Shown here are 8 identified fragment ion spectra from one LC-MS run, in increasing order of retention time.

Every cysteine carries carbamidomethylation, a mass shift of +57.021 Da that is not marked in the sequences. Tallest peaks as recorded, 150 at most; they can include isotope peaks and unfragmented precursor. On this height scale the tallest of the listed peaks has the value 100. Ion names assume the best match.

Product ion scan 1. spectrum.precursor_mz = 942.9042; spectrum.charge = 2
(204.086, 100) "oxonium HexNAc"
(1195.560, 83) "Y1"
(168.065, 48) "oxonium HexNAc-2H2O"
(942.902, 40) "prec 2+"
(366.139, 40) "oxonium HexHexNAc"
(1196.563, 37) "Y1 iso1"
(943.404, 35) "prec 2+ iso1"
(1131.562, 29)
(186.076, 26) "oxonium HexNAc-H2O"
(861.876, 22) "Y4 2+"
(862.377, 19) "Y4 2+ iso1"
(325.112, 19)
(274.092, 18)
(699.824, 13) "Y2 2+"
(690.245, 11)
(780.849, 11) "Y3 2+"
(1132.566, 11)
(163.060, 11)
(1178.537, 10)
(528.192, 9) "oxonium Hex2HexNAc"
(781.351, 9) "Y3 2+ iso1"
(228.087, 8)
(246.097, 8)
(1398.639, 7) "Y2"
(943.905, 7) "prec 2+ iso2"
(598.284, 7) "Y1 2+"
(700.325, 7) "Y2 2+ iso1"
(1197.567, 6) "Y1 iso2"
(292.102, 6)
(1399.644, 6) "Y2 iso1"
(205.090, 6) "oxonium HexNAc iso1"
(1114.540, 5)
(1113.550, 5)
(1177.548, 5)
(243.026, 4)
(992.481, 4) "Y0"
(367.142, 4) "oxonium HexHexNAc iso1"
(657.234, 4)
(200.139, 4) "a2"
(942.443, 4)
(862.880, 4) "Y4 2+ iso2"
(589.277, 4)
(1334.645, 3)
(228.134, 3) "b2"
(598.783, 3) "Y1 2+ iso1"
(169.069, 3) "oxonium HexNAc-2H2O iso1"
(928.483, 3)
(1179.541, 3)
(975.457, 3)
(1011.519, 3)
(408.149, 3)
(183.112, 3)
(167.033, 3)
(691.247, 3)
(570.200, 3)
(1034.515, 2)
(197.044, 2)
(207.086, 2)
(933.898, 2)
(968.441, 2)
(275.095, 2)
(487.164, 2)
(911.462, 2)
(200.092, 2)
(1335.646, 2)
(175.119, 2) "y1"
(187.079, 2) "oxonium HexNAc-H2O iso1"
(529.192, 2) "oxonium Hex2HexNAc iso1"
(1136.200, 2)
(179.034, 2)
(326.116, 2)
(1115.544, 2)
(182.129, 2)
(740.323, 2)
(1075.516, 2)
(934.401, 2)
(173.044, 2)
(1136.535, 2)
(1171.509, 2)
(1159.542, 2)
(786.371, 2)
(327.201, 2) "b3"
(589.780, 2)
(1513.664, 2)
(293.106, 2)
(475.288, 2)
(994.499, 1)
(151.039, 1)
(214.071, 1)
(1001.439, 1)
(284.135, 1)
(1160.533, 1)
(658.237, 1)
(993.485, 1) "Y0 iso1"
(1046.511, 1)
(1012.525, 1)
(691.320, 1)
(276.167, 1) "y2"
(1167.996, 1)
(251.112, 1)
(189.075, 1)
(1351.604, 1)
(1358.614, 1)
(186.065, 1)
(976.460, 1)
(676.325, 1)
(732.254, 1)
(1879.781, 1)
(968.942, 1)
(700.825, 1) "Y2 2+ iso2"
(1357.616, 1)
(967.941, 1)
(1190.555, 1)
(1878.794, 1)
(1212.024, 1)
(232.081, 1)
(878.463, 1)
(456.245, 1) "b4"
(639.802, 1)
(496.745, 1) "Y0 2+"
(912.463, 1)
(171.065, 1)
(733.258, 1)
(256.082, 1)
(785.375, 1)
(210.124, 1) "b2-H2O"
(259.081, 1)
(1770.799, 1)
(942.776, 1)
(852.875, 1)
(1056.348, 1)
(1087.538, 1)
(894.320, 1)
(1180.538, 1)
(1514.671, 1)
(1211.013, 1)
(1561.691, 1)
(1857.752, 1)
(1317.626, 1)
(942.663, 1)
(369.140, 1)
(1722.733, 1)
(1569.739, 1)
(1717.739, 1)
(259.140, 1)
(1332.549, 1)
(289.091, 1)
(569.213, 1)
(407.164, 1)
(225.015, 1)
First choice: QVVENM[Oxidation]TR plus an N-glycan near 892 Da; its composition is open (prob. 0.90)

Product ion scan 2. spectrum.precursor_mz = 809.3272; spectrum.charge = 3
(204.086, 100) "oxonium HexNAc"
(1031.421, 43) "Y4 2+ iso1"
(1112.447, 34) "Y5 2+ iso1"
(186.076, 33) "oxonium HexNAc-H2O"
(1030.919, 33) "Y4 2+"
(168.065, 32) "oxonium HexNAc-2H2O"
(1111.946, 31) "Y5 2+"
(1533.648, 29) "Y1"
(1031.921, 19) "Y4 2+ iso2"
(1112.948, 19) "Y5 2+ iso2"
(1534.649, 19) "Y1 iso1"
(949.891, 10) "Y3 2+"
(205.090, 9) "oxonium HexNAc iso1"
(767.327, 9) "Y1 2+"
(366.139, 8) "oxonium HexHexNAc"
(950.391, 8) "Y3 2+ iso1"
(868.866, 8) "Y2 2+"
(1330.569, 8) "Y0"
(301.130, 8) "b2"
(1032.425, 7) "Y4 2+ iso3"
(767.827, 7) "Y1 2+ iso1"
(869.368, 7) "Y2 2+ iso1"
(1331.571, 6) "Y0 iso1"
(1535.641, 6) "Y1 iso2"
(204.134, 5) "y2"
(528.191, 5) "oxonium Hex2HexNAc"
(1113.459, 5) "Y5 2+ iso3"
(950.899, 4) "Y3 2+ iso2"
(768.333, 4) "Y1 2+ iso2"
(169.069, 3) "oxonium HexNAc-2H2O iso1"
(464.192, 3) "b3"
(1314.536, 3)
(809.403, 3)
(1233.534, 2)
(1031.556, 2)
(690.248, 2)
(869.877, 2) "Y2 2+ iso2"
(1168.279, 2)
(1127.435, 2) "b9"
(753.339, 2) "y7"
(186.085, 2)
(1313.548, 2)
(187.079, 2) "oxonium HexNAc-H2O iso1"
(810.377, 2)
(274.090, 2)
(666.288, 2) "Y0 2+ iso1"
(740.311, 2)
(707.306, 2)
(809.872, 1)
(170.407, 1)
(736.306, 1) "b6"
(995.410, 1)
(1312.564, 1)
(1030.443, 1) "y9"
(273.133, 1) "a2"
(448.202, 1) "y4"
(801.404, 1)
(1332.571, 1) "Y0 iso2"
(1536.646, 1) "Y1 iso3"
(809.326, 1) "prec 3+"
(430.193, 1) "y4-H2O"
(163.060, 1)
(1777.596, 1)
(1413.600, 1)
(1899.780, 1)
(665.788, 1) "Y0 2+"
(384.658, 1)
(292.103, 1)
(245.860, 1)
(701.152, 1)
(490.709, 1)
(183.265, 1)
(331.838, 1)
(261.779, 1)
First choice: YHYNGTFEDGK with an N-glycan of about 1095 Da, composition not settled (prob. 0.90)

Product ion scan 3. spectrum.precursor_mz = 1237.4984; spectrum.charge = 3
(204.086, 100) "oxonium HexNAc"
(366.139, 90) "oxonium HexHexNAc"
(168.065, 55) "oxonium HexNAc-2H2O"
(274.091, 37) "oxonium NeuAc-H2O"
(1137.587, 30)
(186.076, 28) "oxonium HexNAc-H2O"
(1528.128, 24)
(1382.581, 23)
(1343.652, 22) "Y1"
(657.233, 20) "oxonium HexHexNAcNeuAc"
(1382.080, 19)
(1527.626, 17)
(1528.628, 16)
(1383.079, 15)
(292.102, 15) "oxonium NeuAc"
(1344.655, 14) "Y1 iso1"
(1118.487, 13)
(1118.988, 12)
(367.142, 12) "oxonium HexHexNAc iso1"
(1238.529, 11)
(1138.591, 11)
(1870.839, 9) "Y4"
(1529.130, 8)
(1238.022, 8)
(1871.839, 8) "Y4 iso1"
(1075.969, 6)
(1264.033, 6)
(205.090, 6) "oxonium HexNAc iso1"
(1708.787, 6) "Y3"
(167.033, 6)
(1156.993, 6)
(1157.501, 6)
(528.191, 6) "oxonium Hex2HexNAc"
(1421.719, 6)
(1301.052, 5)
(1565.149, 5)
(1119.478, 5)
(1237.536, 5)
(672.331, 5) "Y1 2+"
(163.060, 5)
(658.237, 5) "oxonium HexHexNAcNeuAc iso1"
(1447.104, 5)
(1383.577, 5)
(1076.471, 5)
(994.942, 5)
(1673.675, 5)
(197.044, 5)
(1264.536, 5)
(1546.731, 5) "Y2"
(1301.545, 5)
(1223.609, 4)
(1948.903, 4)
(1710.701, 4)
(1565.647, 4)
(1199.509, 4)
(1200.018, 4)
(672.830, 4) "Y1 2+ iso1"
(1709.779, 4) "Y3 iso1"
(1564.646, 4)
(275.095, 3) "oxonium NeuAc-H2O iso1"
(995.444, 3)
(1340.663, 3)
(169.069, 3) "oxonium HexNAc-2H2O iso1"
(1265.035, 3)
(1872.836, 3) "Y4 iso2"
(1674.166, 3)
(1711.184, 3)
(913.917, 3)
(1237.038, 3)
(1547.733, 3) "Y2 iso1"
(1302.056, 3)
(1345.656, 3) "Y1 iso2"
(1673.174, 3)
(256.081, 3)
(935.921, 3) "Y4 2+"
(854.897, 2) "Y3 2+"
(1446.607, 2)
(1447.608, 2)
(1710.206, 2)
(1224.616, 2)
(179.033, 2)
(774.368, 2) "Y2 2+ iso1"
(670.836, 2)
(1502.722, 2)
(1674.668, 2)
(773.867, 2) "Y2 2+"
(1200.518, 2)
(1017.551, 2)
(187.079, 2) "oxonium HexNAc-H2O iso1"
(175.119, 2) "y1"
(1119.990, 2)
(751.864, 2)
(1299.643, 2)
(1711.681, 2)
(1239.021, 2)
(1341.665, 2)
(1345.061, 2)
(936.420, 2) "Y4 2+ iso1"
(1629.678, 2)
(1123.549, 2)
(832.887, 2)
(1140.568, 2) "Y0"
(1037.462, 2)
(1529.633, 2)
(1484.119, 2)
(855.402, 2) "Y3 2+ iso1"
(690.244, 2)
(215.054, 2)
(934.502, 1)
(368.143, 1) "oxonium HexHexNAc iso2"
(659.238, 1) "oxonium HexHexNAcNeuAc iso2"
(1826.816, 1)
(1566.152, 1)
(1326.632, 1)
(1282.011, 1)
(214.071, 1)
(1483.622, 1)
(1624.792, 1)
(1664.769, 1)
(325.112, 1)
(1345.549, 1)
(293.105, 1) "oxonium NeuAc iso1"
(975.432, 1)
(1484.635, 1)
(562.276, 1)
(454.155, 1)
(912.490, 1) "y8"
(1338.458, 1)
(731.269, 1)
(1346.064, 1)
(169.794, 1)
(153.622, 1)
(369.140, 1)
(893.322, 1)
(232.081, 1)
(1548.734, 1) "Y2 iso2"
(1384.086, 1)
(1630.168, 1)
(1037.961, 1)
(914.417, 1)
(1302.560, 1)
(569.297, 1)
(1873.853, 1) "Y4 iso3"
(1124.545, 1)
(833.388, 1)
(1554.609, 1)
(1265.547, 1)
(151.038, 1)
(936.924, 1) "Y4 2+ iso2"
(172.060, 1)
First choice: NN[Glycan:HexNAc5Hex6NeuAc2]HTASILDR (prob. 0.90)

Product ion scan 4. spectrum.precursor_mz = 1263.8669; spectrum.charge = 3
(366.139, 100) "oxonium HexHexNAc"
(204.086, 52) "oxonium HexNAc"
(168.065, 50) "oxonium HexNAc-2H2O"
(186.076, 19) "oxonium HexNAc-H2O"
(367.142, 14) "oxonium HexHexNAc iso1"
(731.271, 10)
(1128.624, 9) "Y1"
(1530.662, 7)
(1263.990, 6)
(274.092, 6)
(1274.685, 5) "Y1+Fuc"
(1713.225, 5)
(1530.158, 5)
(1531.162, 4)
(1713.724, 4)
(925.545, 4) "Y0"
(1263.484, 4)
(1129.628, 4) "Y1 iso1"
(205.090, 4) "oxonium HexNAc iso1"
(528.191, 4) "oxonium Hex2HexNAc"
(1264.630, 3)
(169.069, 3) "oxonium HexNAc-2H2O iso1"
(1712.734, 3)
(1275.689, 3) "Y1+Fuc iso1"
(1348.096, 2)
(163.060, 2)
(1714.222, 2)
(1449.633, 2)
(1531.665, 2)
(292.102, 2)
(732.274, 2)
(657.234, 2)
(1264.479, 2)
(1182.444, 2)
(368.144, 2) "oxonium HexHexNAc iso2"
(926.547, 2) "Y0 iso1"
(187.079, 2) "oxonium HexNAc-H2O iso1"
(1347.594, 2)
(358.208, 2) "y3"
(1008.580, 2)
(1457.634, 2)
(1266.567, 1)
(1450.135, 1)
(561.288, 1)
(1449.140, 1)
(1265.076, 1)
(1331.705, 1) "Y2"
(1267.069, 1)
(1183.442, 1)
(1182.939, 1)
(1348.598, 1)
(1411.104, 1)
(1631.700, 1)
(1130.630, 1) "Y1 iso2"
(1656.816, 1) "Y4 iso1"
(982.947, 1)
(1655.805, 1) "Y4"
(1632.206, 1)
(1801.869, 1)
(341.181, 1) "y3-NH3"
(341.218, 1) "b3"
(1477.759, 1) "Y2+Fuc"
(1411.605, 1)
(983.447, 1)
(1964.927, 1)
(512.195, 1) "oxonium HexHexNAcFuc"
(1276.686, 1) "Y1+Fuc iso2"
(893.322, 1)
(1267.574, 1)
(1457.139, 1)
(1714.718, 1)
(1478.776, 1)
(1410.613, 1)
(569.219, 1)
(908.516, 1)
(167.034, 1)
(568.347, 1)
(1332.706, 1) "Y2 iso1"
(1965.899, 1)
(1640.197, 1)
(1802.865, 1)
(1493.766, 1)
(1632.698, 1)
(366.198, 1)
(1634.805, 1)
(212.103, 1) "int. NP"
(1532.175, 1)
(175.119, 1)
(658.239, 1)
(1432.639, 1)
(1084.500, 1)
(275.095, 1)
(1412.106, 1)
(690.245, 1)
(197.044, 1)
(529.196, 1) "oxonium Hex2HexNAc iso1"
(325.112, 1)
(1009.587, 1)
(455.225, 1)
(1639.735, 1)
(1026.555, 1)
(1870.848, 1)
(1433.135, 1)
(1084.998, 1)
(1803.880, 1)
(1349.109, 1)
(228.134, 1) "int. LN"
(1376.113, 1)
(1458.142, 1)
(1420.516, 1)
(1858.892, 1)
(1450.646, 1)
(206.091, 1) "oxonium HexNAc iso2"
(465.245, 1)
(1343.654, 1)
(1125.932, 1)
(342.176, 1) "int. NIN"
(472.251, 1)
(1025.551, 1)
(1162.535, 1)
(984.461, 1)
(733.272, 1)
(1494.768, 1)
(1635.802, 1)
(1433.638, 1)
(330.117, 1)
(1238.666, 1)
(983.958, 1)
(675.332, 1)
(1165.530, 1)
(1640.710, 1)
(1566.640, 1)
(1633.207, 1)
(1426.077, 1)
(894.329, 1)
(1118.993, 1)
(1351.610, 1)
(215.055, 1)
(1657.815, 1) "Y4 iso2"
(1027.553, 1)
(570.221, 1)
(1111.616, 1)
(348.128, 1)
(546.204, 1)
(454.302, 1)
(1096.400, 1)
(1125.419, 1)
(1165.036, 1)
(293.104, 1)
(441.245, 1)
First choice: LLNINPNK carrying about 2864 Da of N-glycan of unsettled composition (prob. 0.90)

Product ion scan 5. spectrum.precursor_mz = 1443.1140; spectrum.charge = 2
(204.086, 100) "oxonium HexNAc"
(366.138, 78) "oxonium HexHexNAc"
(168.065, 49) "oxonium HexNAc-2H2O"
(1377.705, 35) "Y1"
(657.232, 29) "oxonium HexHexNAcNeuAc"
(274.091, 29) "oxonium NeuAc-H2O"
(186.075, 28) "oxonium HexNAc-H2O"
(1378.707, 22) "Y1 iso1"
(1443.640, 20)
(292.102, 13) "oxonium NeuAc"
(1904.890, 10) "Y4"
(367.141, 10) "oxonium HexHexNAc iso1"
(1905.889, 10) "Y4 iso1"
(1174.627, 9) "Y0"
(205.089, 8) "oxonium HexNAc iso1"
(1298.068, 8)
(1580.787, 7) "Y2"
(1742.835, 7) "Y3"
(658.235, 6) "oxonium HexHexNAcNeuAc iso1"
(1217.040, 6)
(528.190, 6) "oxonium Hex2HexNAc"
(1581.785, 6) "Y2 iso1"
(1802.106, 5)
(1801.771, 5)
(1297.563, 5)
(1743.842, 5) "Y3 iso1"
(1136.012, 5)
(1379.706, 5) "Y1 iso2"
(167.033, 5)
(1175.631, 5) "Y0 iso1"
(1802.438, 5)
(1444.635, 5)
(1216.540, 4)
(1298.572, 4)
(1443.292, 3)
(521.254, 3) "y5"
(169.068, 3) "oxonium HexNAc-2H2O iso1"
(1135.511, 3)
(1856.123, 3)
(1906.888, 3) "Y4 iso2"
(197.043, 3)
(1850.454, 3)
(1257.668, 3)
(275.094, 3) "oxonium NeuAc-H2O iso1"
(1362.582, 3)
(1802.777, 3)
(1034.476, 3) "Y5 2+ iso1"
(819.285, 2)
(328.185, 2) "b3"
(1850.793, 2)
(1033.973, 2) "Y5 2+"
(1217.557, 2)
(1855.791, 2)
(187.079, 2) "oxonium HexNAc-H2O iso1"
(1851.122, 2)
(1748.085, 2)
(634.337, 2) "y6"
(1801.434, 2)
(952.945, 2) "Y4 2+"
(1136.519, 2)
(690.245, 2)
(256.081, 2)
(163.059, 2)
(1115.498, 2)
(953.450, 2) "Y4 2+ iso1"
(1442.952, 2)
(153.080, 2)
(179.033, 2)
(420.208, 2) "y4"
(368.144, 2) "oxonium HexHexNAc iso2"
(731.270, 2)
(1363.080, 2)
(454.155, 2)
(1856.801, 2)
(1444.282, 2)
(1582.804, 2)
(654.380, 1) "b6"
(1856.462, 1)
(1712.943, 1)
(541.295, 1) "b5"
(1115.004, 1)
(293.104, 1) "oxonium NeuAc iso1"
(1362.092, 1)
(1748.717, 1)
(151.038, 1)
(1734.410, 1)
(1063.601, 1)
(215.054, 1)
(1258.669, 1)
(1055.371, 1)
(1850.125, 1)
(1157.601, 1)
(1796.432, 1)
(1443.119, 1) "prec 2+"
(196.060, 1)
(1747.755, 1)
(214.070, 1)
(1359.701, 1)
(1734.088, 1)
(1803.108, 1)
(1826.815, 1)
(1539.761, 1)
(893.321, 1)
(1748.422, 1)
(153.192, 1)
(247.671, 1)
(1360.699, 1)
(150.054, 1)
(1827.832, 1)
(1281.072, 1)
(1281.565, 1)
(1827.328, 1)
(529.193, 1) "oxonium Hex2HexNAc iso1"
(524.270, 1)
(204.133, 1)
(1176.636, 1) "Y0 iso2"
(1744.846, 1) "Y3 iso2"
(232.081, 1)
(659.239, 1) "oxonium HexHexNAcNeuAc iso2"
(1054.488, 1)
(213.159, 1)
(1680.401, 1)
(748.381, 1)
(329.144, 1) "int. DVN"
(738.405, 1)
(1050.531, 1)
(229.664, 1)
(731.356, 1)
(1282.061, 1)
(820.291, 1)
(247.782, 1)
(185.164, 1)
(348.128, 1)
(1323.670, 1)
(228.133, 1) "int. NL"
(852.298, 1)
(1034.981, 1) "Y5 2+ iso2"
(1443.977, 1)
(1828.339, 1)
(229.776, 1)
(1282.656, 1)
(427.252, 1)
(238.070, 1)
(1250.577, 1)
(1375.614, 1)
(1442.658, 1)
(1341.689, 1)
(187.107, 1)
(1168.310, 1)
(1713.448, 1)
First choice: IVDVN[Glycan:HexNAc3Hex5NeuAc1]LTSEGK (prob. 0.90)

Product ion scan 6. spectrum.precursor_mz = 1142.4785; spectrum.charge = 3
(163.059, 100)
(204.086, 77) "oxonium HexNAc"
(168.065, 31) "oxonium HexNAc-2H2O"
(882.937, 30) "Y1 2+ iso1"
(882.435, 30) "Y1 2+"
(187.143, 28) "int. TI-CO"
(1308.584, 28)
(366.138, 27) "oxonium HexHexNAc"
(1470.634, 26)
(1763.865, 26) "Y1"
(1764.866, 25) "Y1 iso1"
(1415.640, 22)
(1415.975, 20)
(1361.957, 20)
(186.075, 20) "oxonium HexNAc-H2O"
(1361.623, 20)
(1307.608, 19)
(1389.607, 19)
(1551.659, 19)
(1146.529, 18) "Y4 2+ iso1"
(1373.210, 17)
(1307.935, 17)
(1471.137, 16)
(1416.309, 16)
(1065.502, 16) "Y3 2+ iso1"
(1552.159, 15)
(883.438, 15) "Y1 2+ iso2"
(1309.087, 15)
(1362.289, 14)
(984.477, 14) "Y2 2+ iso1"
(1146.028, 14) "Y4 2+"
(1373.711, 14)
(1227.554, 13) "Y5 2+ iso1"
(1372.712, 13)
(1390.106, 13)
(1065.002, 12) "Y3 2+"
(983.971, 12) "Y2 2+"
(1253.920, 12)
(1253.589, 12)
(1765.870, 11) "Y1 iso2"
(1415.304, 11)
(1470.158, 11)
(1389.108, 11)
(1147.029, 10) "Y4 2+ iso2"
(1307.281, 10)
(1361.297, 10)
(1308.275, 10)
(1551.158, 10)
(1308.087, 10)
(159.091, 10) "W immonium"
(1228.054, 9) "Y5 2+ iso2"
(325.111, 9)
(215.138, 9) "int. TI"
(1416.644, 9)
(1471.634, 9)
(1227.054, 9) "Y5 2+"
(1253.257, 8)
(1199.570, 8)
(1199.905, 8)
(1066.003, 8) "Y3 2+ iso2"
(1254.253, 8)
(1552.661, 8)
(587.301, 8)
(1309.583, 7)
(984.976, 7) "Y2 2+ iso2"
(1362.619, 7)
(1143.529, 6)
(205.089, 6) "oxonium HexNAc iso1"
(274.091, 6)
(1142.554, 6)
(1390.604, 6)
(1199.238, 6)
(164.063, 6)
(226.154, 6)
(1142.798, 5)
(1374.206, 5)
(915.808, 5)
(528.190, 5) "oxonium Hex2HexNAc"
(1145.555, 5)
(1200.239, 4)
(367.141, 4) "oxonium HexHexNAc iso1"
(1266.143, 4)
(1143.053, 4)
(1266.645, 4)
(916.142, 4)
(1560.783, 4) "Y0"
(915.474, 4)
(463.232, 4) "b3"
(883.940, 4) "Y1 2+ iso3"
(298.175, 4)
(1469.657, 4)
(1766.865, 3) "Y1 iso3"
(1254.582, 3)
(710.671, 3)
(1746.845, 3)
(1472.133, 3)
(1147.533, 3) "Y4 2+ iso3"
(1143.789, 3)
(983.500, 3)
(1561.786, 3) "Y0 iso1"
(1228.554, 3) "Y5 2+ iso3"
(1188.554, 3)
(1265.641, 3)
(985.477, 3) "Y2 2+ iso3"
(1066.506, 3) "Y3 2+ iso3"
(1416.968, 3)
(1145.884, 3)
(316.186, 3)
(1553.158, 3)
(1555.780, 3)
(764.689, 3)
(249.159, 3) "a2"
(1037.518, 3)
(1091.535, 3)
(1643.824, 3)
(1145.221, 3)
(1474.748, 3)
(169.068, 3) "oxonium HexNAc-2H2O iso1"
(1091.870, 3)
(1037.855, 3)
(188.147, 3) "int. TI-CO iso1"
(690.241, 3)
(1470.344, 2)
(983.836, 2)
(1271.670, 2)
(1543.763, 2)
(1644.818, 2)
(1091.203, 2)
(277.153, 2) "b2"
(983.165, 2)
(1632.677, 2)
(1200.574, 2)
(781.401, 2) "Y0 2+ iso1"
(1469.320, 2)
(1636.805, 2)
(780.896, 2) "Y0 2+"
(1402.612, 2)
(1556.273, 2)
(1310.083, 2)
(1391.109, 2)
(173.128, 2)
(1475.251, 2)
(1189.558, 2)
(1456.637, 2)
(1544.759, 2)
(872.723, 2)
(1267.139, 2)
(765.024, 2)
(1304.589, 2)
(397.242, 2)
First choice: LYWISSGNHTINR carrying about 1865 Da of N-glycan of unsettled composition (prob. 0.90)

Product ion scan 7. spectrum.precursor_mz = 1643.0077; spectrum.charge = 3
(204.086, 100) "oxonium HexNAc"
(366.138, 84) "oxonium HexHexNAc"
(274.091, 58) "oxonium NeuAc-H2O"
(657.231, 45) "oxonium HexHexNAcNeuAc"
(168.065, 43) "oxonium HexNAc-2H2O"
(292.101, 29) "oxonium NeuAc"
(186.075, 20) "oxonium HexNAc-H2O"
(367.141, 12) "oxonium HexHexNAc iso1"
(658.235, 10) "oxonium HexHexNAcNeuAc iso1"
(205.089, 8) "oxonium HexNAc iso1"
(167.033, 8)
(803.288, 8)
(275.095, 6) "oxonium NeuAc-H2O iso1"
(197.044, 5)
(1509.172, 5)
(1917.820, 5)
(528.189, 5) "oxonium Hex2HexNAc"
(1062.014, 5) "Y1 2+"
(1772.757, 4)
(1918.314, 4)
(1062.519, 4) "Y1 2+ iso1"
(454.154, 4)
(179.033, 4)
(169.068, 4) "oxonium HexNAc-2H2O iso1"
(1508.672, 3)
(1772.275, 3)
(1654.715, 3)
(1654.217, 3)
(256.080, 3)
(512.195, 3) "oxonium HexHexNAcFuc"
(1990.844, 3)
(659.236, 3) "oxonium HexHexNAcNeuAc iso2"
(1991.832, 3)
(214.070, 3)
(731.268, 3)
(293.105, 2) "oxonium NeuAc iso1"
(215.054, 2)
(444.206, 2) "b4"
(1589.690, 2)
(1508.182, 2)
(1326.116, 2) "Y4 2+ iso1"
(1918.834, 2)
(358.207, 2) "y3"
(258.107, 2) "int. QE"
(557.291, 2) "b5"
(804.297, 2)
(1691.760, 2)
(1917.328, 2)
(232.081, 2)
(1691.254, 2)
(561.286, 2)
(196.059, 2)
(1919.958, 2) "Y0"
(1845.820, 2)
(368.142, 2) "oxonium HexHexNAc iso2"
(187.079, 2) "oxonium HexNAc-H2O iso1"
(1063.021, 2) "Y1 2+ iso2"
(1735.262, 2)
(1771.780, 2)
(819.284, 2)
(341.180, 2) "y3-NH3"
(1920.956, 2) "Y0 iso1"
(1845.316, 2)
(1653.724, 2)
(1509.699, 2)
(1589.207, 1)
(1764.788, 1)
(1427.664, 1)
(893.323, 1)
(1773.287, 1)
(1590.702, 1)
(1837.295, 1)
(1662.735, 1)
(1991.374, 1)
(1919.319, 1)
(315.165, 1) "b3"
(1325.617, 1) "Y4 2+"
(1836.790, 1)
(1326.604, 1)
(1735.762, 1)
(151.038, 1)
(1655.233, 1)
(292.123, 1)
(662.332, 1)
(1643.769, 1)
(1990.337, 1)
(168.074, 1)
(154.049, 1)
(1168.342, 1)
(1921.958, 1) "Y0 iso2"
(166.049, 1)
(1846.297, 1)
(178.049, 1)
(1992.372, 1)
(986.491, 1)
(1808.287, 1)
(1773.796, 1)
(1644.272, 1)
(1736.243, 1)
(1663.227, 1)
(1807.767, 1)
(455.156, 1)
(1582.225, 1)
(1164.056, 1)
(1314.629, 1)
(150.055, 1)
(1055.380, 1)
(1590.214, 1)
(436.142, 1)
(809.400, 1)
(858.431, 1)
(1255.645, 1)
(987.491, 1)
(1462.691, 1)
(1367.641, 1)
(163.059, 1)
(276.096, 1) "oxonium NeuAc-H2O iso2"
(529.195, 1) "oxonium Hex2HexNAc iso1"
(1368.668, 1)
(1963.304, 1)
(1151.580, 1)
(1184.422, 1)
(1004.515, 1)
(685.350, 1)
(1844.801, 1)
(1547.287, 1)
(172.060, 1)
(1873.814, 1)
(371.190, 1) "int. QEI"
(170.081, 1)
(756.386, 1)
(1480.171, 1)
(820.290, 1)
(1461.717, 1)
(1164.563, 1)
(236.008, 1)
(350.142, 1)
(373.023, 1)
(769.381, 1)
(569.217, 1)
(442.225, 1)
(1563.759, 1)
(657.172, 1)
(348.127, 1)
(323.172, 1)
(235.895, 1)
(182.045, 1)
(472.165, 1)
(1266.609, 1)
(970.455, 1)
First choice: SVQEIQATFFYFTPN[Glycan:HexNAc5Hex6Fuc1NeuAc3]K (prob. 0.90)

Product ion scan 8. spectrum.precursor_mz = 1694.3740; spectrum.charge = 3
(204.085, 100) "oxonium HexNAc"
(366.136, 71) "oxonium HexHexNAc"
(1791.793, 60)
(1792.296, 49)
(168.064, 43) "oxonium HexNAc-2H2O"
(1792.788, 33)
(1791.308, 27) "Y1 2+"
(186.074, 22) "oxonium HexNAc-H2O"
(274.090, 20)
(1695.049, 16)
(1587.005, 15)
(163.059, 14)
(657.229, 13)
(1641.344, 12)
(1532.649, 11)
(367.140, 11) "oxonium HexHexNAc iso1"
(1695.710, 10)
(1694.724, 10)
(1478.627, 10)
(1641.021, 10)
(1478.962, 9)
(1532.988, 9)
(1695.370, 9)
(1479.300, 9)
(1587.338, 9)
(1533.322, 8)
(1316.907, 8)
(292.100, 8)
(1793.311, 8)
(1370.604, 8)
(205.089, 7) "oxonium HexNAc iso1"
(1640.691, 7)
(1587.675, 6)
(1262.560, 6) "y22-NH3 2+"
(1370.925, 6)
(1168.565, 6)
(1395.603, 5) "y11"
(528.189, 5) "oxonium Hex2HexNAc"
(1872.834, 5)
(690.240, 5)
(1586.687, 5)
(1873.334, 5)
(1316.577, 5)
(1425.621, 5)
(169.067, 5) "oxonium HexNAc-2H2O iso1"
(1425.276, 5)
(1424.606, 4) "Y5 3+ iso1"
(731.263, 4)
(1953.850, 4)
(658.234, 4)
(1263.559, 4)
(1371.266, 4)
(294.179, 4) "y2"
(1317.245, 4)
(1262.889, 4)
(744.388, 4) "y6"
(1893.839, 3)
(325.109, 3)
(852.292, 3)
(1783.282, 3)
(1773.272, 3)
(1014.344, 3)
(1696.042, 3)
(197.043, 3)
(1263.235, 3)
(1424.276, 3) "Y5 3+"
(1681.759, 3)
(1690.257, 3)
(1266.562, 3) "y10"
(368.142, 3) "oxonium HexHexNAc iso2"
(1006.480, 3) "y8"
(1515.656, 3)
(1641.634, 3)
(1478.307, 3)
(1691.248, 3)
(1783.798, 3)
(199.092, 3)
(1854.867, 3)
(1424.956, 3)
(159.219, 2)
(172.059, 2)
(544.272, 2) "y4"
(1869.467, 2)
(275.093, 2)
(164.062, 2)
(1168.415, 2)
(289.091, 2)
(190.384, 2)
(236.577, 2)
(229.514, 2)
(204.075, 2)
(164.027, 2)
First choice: DSLNSSHPISSSVQSSEQIEEMFDSLSYFK with an N-glycan of about 1703 Da, composition not settled (prob. 0.90)

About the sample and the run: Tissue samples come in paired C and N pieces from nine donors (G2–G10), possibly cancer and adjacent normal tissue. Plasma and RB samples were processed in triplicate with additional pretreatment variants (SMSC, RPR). The peptides result from digestion with trypsin. Fragmented using HCD.